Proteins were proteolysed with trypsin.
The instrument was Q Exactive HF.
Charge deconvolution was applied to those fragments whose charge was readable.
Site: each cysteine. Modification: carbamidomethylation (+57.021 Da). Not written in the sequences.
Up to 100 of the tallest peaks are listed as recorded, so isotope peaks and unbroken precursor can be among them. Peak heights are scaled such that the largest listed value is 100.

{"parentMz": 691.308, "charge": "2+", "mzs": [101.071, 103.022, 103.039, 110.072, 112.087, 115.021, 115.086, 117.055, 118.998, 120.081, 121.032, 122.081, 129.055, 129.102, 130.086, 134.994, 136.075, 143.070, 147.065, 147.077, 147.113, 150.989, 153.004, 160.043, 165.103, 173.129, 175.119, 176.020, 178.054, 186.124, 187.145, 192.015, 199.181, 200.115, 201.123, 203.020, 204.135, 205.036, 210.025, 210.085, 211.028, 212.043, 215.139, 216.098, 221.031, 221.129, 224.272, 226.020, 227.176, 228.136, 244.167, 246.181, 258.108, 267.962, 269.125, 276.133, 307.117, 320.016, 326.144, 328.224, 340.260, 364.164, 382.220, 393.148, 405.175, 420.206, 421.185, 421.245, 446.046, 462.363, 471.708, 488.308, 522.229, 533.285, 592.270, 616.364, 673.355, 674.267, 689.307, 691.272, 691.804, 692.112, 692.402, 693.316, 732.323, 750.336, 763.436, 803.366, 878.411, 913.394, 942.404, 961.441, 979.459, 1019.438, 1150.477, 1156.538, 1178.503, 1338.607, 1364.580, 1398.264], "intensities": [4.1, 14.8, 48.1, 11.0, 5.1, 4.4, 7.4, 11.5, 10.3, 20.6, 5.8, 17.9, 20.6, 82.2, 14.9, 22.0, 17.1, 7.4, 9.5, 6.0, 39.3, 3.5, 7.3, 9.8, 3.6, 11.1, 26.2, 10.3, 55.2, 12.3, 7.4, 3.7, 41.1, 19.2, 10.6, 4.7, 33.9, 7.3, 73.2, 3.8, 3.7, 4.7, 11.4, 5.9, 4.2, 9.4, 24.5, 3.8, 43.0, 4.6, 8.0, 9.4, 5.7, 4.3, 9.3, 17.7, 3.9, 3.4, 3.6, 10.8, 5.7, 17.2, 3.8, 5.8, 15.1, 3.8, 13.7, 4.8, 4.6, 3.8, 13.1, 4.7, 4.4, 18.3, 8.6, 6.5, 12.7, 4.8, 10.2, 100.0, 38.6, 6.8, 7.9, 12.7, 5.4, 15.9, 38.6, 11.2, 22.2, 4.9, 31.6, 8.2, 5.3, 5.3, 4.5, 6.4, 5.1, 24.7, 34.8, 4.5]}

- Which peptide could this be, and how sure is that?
  * [+43.0058]-RYGICGPNGCGK [85%]

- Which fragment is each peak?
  {"129.10": "y1-H2O", "147.11": "y1", "204.14": "y2", "200.12": "b1", "533.29": "b4", "364.16": "y3", "136.08": "imm(Y)", "750.34": "b6", "130.09": "y1-NH3", "421.19": "y4", "693.32": "b5", "186.12": "y2-H2O", "689.31": "y7", "961.44": "b8", "732.32": "b6-H2O", "1019.44": "y10", "112.09": "imm(R-NH3)", "1178.50": "b10", "420.21": "b3"}